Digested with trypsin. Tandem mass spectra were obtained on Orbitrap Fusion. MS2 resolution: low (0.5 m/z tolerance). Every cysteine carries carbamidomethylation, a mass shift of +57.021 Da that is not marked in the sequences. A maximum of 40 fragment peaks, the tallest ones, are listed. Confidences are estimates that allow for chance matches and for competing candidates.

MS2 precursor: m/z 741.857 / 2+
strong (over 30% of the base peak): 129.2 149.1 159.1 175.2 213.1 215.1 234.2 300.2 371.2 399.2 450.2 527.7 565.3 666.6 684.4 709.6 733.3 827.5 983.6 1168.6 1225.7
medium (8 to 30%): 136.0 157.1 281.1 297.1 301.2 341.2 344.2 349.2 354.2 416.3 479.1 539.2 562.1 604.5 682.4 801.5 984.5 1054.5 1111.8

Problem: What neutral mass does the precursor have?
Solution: (m/z − 1.00728) × 2 = 1481.699 Da.

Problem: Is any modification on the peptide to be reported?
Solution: No modifications to list.

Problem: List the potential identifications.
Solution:
1) TGVGGGAGVYVDTDSK (confidence 0.99)

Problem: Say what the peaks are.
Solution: 129.2 = y1-H2O; 136.0 = immonium Y; 159.1 = b2; 234.2 = y2; 297.1 = b4-H2O; 344.2 = a5; 349.2 = y3; 354.2 = b5-H2O; 450.2 = y4; 565.3 = y5; 604.5 = y13-H2O(2+); 682.4 = y15-H2O(2+); 733.3 = precursor-H2O(2+); 801.5 = b10-H2O; 827.5 = y7; 983.6 = y9; 984.5 = y9 M+1; 1054.5 = y10; 1111.8 = y11; 1168.6 = y12; 1225.7 = y13